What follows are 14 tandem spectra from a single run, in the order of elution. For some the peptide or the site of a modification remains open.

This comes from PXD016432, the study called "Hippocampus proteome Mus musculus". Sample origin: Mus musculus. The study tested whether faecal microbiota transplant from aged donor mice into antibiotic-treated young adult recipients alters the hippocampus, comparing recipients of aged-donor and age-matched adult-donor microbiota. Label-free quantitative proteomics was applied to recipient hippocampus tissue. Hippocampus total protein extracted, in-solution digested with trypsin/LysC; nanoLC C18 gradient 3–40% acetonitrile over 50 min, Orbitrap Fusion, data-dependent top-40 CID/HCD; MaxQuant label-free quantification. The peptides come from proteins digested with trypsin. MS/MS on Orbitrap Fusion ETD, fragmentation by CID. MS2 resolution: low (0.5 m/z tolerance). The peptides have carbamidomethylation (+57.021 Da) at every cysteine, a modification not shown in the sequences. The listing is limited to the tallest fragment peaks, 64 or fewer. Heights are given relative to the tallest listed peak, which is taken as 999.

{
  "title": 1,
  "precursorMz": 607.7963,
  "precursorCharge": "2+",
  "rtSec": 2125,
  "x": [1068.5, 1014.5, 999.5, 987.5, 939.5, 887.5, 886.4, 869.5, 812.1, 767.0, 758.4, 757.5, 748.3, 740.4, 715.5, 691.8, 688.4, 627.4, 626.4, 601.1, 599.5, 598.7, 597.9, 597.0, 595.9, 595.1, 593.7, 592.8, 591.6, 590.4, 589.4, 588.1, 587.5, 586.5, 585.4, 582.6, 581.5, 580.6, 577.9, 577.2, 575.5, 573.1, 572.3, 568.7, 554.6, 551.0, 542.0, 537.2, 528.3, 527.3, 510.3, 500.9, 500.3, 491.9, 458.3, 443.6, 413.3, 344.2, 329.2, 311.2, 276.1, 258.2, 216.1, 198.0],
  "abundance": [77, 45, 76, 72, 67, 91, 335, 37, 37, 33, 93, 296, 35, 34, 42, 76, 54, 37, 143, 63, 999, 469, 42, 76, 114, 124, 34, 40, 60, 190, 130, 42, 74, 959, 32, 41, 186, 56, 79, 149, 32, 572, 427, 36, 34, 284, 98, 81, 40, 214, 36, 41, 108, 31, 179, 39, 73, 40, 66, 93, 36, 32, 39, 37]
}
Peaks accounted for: 598.7 = p-H2O++, 886.4 = y7+, 757.5 = y6+, 551.0 = y9++, 527.3 = y4+, 458.3 = b4+, 626.4 = y5+, 589.4 = b5+, 500.3 = y8++, 542.0 = y9-H2O++, 311.2 = b3-H2O+, 758.4 = y6+ M+1, 887.5 = y7+ M+1, 1068.5 = b9+, 999.5 = y8+, 413.3 = y3+, 939.5 = b8+, 329.2 = b3+, 688.4 = b6+, 528.3 = y4+ M+1, 216.1 = b2+, 869.5 = y7-NH3+, 627.4 = y5+ M+1, 510.3 = y4-NH3+, 740.4 = y6-NH3+, 258.2 = y2-H2O+
Assignment: [+43.0058]-ATLEMVNHEK (0.85)
Mass error: +1.6 ppm | Explained intensity: 39% | Residues the ladder does not order: none

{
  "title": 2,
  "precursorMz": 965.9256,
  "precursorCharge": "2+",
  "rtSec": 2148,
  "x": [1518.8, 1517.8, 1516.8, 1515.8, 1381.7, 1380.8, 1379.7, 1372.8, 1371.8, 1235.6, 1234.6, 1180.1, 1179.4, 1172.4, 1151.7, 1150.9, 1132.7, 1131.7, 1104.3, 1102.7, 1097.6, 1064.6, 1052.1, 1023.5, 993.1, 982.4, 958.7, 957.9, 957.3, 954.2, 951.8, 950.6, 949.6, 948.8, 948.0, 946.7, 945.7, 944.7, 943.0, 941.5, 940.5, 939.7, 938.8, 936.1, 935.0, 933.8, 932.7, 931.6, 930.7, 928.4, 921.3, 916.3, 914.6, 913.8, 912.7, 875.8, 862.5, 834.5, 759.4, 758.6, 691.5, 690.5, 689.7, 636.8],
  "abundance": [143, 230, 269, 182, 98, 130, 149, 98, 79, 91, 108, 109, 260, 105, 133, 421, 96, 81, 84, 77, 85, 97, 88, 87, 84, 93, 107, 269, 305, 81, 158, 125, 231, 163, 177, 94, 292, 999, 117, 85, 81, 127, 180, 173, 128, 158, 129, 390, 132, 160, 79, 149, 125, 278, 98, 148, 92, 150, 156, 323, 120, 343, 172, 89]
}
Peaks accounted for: 957.3 = p-H2O++, 949.6 = y9+, 834.5 = y8+, 950.6 = y9+ M+1, 1234.6 = y12+, 1064.6 = y10+, 982.4 = b8+, 1235.6 = y12+ M+1, 1097.6 = b9+, 1371.8 = y13+
Assignment: [+43.0058]-CEVQHGIDDSSDAVEVK (0.35)

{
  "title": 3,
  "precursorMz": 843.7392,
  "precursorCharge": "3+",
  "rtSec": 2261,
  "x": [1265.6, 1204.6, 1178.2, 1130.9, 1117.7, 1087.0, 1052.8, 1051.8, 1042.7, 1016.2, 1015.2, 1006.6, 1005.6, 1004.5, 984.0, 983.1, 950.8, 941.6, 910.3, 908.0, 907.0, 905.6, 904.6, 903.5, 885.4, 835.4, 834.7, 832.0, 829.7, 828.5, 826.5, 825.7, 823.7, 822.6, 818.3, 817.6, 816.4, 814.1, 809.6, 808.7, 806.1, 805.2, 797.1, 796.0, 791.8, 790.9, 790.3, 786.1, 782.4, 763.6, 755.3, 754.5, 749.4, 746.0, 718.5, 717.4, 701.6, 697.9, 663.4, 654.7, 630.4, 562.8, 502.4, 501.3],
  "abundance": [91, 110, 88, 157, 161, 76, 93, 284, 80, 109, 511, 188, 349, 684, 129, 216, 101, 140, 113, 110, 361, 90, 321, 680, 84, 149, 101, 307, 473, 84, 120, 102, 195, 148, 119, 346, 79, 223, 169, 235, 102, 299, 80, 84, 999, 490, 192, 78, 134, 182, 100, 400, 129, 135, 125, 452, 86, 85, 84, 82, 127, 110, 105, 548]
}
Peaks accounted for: 791.8 = y22+++, 1004.5 = y9+, 903.5 = y8+, 501.3 = y4+, 1015.2 = b19++, 717.4 = y6+, 907.0 = b17++, 1005.6 = y9+ M+1, 904.6 = y8+ M+1, 1051.8 = y19++, 814.1 = b15++, 983.1 = y18++, 763.6 = b14++, 1117.7 = y10+, 1130.9 = y21++, 941.6 = b18-H2O++, 782.4 = b7+, 630.4 = y5+, 718.5 = y6+ M+1, 562.8 = b10++, 1204.6 = y11+, 502.4 = y4+ M+1, 950.8 = b18++, 1178.2 = b22++ or y22-H2O++, 697.9 = b13-H2O++, 663.4 = b12++, 1042.7 = y19-H2O++, 1087.0 = y20++
Assignment: [+43.0058]-IISAHGCKVDNSSLTGESEPQTR (0.80)

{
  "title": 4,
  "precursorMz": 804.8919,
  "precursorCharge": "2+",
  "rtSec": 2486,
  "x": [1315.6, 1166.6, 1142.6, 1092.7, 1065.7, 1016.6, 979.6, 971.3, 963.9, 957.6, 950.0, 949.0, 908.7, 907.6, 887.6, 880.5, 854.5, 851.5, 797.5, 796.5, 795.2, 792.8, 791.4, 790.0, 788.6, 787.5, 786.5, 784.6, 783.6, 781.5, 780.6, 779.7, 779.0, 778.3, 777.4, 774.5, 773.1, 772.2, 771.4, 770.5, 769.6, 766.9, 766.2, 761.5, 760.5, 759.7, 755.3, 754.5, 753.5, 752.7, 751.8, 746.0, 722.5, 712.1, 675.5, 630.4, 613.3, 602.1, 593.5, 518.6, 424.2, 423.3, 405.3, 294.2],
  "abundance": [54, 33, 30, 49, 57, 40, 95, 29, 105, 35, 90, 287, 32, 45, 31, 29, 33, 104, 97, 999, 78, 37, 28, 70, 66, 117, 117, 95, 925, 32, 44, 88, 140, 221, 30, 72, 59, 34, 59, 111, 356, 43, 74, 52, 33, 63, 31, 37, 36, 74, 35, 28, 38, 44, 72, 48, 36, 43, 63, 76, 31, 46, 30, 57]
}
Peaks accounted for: 851.5 = y7+, 979.6 = y8+, 675.5 = y11++, 593.5 = y5+, 294.2 = y2+, 1315.6 = b11+, 1092.7 = y9+, 630.4 = b5+, 423.3 = y3+, 1016.6 = b8+, 722.5 = y6+, 613.3 = b5-NH3+, 887.6 = b7+, 405.3 = y3-H2O+
Assignment: [+43.0058]-SEEQLKEEGIEFK (0.65)

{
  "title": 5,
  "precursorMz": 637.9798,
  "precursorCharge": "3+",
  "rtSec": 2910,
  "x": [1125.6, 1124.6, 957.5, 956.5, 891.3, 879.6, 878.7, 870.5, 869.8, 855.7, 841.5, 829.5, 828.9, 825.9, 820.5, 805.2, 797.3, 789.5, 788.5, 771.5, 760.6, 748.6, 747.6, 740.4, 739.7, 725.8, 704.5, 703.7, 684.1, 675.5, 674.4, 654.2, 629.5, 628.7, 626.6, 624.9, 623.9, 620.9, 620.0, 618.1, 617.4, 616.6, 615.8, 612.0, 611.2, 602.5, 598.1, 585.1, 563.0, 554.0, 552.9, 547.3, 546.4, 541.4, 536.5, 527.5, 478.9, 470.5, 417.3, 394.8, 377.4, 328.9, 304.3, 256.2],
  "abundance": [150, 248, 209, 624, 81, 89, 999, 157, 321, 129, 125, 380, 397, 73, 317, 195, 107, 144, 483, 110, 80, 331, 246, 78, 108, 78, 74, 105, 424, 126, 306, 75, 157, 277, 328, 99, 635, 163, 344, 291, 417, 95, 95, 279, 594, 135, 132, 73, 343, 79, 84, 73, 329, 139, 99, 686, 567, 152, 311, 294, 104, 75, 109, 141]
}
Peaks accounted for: 878.7 = y15++, 527.5 = b9++, 956.5 = y8+ or b8+, 478.9 = y8++ or b8++, 788.5 = y6+, 684.1 = b12++, 828.9 = y14++, 620.0 = b11++, 563.0 = b10++, 748.6 = b13++, 546.4 = y4+, 869.8 = b15++, 417.3 = y3+, 674.4 = y5+, 394.8 = y6++, 1124.6 = b10+, 747.6 = y13++, 805.2 = b14++, 1125.6 = b10+ M+1, 789.5 = y6+ M+1, 256.2 = b2+, 675.5 = y5+ M+1, 841.5 = b7+, 771.5 = y6-NH3+, 304.3 = y2+, 536.5 = y9++, 547.3 = y4+ M+1
Assignment: [+43.0058]-IVYGHLDDPANQEIER (0.85)
Mass error: +2.8 ppm | Explained intensity: 57% | Residues the ladder does not order: G4-D7, D8-P9

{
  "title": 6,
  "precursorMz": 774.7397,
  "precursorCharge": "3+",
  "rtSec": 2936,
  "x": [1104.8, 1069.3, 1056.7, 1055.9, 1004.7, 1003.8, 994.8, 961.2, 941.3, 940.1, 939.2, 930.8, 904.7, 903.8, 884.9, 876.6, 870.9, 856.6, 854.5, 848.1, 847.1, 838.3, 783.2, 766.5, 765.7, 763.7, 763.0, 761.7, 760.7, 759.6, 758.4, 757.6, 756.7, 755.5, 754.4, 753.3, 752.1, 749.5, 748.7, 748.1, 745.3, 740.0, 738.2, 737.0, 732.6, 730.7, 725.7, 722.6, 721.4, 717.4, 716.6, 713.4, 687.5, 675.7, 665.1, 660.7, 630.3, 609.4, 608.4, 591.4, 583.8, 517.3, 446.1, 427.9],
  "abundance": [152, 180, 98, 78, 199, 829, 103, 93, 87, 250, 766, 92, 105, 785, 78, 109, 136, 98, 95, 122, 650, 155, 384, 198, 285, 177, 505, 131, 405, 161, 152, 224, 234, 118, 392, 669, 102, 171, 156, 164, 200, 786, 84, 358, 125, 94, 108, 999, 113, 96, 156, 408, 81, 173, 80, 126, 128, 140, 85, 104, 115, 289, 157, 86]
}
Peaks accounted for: 1003.8 = y18++, 903.8 = y16++, 939.2 = y17++, 847.1 = y15++, 713.4 = y19+++, 783.2 = y14++, 737.0 = y20+++, 517.3 = b5+, 1069.3 = y19++, 675.7 = y12++, 446.1 = b4+, 1104.8 = y20++, 630.3 = b6+, 856.6 = y7+
Assignment: [+43.0058]-AAMEALQSQALHATSQQPLRK (0.35)

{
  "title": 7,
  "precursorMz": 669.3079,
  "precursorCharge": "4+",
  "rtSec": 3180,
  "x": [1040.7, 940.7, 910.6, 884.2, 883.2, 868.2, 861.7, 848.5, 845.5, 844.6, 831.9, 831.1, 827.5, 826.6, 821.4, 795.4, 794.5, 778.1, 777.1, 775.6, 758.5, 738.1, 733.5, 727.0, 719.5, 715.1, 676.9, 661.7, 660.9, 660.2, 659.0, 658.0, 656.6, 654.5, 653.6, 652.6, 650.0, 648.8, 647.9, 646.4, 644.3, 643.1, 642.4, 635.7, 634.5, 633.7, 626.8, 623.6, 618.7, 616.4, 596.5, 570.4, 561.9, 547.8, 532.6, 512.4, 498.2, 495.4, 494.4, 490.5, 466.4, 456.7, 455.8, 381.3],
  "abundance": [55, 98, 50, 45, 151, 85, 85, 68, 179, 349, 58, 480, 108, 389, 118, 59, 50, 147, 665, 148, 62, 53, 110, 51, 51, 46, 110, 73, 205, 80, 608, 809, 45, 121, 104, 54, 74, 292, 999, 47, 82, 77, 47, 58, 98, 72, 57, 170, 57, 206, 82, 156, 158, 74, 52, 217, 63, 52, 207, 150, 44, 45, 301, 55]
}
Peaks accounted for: 658.0 = b5+, 777.1 = y12++, 826.6 = y13++, 455.8 = b7++, 512.4 = b8++ or y12-H2O+++, 561.9 = b9++, 883.2 = y14++, 775.6 = y18+++, 733.5 = y11++, 676.9 = y10++, 940.7 = y15++, 498.2 = b4+, 795.4 = b6+, 910.6 = b7+, 794.5 = y6+
Assignment: [+43.0058]-GIHFCHDLVSLCNFHNYDNLR (0.75)

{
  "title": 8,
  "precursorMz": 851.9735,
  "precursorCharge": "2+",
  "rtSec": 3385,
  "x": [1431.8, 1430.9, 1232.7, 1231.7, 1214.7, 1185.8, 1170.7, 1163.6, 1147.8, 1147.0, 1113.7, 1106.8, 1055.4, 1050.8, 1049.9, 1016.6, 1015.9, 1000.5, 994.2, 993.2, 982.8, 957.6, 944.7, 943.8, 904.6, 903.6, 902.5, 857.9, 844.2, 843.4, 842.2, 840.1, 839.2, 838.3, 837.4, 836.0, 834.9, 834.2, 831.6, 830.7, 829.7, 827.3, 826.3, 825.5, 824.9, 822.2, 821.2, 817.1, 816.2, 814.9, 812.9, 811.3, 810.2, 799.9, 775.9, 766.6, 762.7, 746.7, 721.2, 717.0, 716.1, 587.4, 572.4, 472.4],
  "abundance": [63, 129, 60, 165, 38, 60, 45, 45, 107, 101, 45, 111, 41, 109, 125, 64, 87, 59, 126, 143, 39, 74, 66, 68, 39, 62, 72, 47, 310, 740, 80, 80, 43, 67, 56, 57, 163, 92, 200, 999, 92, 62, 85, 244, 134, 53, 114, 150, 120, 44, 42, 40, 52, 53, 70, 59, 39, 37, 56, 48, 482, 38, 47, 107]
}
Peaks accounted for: 843.4 = p-H2O++, 716.1 = y13++, 1231.7 = b12+, 1430.9 = y13+, 472.4 = y4+, 829.7 = y7+, 957.6 = y8+, 1431.8 = y13+ M+1, 1232.7 = b12+ M+1, 766.6 = y14++, 572.4 = b6-H2O+, 1170.7 = y11+, 1113.7 = y10+, 587.4 = y5+, 1214.7 = b12-NH3+
Assignment: [+43.0058]-GATPYGGVKLEDLIVK (0.85)
Mass error: +1.4 ppm | Explained intensity: 30% | Residues the ladder does not order: G1-A2, P4-Y5, G7-V8, L10-E11, L13-K16

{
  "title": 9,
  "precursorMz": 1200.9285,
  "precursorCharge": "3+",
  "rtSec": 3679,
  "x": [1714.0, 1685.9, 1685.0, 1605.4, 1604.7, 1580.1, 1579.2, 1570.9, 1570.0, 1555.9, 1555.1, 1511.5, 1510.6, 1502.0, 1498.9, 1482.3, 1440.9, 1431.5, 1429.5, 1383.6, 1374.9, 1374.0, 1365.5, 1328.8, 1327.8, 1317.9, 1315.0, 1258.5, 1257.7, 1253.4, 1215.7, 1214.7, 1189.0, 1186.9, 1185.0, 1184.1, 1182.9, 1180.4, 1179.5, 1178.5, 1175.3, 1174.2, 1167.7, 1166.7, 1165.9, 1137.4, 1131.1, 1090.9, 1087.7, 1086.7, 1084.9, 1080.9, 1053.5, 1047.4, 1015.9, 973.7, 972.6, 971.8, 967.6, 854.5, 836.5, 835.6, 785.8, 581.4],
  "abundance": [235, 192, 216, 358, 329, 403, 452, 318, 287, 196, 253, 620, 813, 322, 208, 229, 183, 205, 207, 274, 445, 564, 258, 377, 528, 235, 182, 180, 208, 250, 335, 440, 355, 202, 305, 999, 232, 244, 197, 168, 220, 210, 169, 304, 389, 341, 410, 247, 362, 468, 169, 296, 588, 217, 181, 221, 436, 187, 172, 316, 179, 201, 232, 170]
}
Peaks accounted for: 1510.6 = y26++, 1053.5 = y27+++, 1579.2 = y27++, 972.6 = y8+, 1328.8 = y11+, 1087.7 = y9+, 1137.4 = b20++, 1215.7 = y10+, 1604.7 = b28++, 1570.9 = y13+, 854.5 = b8+, 1080.9 = b19++, 1365.5 = y23-H2O++, 1714.0 = b30++, 1317.9 = y22++, 1482.3 = y25++, 973.7 = y8+ M+1, 1498.9 = b26++, 1257.7 = b22++, 835.6 = y7+, 1440.9 = b13-H2O+, 1015.9 = b18++, 967.6 = b9+, 581.4 = b5+
Assignment: ACVIHGTDLKDFTSEQIDEILQN[+0.9840]HTEIVFAR (0.45); ACVIHGTDLKDFTSEQ[+0.9840]IDEILQNHTEIVFAR (0.25); ACVIHGTDLKDFTSEQIDEILQ[+0.9840]NHTEIVFAR (0.10)
Localization is not certain.

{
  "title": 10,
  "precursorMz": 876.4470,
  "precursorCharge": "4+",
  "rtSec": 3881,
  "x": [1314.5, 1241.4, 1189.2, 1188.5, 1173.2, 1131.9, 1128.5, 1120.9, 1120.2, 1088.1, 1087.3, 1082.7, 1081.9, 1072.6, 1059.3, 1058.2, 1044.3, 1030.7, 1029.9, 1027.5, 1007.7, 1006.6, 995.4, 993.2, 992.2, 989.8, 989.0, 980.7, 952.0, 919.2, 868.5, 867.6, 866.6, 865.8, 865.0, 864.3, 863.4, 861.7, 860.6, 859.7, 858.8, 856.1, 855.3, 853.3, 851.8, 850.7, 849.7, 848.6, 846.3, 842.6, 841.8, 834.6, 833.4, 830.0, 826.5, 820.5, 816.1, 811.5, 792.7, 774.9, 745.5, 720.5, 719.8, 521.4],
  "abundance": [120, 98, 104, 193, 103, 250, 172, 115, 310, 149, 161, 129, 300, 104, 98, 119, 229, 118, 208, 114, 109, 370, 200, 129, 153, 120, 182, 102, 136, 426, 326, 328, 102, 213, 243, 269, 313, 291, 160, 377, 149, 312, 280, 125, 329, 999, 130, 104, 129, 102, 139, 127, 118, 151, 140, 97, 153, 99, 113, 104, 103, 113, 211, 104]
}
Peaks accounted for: no assignments
Assignment: no peptide assigned

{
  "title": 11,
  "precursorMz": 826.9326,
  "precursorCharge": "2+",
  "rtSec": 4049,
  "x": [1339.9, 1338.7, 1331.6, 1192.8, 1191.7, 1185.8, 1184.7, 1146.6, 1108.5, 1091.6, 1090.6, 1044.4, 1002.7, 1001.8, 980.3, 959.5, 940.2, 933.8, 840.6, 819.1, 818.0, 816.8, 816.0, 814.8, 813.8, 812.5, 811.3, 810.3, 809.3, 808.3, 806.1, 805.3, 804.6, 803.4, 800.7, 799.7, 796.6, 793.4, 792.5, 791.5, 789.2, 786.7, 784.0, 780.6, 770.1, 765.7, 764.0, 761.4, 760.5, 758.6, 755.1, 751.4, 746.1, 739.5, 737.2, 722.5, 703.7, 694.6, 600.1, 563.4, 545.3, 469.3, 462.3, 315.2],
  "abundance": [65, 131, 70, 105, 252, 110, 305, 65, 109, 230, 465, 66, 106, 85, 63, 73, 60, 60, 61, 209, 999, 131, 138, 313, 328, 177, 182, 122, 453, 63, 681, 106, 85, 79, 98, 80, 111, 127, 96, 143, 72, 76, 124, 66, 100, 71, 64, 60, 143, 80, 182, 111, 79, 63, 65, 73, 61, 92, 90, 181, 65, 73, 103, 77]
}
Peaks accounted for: 818.0 = p-H2O++, 1090.6 = y10+, 1191.7 = y11+, 1091.6 = y10+ M+1, 755.1 = y14++, 563.4 = b5+, 1338.7 = y12+, 1192.8 = y11+ M+1, 462.3 = b4+, 694.6 = y6+, 315.2 = b3+, 959.5 = b9+, 545.3 = b5-H2O+, 1339.9 = y12+ M+1
Assignment: [+43.0058]-TGLFTPDLAFEATVK (0.35)

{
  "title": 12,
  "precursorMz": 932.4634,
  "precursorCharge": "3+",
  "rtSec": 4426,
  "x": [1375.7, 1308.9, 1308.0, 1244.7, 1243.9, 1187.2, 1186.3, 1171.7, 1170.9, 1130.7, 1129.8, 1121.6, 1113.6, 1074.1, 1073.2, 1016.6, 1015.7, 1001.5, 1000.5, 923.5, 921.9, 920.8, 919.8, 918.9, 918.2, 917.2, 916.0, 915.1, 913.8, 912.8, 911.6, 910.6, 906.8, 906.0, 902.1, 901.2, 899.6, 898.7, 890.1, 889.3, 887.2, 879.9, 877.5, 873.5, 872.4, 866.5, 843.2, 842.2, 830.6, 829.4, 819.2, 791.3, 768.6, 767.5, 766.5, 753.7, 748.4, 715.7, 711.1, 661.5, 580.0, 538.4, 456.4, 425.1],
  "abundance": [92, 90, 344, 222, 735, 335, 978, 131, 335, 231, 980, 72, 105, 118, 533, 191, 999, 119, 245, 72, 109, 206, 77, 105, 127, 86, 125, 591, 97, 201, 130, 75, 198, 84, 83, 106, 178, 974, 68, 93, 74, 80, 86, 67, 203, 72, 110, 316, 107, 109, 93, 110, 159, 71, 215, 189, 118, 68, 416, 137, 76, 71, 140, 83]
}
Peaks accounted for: 1015.7 = b17++, 1129.8 = b19++, 1186.3 = b20++, 898.7 = b15++, 1243.9 = b21++, 1073.2 = b18++, 711.1 = b12++, 1308.0 = b22++, 842.2 = b14++, 1000.5 = y8+, 766.5 = y6+, 872.4 = b22+++, 753.7 = b19+++, 768.6 = b13++, 661.5 = b11++, 1001.5 = y8+ M+1, 748.4 = y6-H2O+, 791.3 = b20+++, 1113.6 = y9+, 1375.7 = y11+, 425.1 = y3+, 580.0 = b10++, 910.6 = y15-H2O++, 538.4 = y4+, 767.5 = y6+ M+1, 715.7 = b18+++
Assignment: RPWFAGDKVTYVDFLAYDILDQY (0.99)
Mass error: +1.5 ppm | Explained intensity: 61% | Residues the ladder does not order: R1-T10, A16-Y17

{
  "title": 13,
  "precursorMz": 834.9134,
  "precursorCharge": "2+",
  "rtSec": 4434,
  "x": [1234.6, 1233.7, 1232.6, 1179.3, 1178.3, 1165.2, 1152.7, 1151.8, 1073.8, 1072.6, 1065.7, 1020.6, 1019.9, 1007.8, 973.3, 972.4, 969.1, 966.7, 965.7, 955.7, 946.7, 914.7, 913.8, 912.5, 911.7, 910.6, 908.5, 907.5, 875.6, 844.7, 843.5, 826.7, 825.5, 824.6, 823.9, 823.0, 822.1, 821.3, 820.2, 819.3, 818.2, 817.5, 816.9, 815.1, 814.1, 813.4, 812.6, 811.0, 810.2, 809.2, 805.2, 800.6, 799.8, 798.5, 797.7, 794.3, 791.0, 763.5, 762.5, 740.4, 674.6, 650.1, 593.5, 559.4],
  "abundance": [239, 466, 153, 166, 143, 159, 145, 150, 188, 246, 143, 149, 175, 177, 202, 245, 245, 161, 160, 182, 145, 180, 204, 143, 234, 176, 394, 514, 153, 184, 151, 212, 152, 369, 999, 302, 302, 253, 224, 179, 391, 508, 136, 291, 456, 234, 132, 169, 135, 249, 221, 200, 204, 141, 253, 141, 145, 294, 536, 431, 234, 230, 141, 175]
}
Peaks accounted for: 762.5 = y6+, 907.5 = b7+, 1233.7 = y10+, 740.4 = y12++, 763.5 = y6+ M+1, 1234.6 = y10+ M+1, 674.6 = y11++, 875.6 = y7+, 794.3 = b6+
Assignment: [+43.0058]-FMNPFNLPNLYQK (0.35)

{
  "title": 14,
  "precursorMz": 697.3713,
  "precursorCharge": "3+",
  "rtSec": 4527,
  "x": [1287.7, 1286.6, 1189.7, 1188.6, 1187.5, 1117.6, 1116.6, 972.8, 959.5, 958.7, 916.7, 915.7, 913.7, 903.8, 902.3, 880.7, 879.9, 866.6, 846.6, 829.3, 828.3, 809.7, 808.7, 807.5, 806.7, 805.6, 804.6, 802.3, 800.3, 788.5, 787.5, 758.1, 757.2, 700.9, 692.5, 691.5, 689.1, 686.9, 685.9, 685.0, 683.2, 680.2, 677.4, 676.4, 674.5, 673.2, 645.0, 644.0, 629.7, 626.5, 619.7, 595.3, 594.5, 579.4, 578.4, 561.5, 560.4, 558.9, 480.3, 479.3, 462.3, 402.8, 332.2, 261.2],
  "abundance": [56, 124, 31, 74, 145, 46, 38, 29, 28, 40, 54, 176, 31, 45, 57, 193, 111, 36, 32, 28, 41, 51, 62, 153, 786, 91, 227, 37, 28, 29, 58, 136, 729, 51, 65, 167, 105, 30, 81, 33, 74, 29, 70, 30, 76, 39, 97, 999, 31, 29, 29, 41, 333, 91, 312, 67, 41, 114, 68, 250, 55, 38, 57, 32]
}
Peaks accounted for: 644.0 = b11++, 806.7 = b14++, 757.2 = b13++, 594.5 = b10++, 578.4 = y5+, 479.3 = y4+, 804.6 = y7+, 915.7 = b16++, 691.5 = y6+, 1187.5 = b10+, 1286.6 = b11+, 558.9 = b9++, 879.9 = b15++, 805.6 = y7+ M+1, 579.4 = y5+ M+1, 674.5 = y6-NH3+, 1188.6 = b10+ M+1, 480.3 = y4+ M+1, 692.5 = y6+ M+1, 787.5 = y7-NH3+, 332.2 = y3+, 1287.7 = b11+ M+1, 462.3 = y4-NH3+, 560.4 = y5-H2O+, 958.7 = y17++, 1116.6 = b9+, 402.8 = y7++, 866.6 = y15++, 261.2 = y2+, 788.5 = y7-NH3+ M+1, 680.2 = y12++
Assignment: [+43.0058]-MLAEDELRDAVLLVFANK (0.85)
Mass error: +2.1 ppm | Explained intensity: 74% | Residues the ladder does not order: L2-A3, E4-E6, L7-D9, N17-K18